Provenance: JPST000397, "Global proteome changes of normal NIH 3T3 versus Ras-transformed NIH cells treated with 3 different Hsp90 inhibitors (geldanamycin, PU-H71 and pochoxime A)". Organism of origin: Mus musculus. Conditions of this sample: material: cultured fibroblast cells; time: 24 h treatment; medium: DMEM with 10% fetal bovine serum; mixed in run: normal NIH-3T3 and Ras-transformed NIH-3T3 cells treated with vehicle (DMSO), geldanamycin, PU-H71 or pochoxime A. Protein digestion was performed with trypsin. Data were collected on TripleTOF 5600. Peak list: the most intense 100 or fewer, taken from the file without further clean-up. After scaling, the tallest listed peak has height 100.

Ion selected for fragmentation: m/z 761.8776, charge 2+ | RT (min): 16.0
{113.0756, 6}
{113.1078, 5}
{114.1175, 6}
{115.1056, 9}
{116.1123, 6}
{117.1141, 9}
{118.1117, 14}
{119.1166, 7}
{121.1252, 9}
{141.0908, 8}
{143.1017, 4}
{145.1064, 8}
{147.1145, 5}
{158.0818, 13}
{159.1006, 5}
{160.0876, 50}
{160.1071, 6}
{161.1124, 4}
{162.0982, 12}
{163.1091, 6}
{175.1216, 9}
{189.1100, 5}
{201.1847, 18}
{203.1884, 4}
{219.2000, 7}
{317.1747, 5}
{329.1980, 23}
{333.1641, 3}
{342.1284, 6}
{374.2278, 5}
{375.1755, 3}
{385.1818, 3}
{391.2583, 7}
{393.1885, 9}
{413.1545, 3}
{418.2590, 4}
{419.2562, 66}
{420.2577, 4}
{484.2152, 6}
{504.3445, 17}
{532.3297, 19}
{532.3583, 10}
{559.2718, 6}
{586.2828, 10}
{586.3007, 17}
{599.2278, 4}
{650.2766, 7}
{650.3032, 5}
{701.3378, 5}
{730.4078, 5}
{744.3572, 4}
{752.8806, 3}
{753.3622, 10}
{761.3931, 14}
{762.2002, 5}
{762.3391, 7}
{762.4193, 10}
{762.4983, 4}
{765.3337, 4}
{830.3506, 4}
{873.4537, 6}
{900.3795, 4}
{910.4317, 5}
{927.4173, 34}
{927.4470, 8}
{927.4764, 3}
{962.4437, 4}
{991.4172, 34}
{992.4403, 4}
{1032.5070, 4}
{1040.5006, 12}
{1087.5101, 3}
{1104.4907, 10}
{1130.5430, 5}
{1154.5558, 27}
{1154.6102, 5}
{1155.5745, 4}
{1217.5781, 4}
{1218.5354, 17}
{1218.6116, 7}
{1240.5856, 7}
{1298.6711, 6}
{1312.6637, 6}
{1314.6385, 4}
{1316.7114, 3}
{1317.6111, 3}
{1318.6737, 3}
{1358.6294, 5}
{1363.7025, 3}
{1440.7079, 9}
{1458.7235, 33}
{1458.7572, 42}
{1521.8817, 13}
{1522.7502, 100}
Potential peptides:
1. [iTRAQ8plex]-NIPEDAADM[Oxidation]AR, probability 98%
Elemental formula: C55[13C]7H103N18[15N]O23S; Monoisotopic mass: 1521.7400 Da; Precursor error: +0.4 ppm; Cleavages seen: 6 of 10; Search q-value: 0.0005; Protein: Bifunctional purine biosynthesis protein ATIC (Atic, Q9CWJ9); Protein positions: 80-90; Observed mass: 1521.741 Da
Peak labels: 113.1078 (reporter ion), 114.1175 (reporter ion), 115.1056 (reporter ion), 116.1123 (reporter ion), 117.1141 (reporter ion), 118.1117 (reporter ion), 119.1166 (reporter ion), 175.1216 (y1), 342.1284 (int. PED), 391.2583 (a1), 393.1885 (y3), 419.2562 (b1), 420.2577 (b1 13C), 504.3445 (a2), 532.3297 (b2), 599.2278 (int. PEDAAD), 650.3032 (y6), 752.8806 (p-H2O++), 753.3622 (p-NH3++), 765.3337 (y7), 873.4537 (b5), 927.4173 (y9-CH4SO), 927.4764 (b6-NH3), 991.4172 (y9), 1040.5006 (y10-CH4SO), 1104.4907 (y10), 1130.5430 (b8), 1522.7502 (p)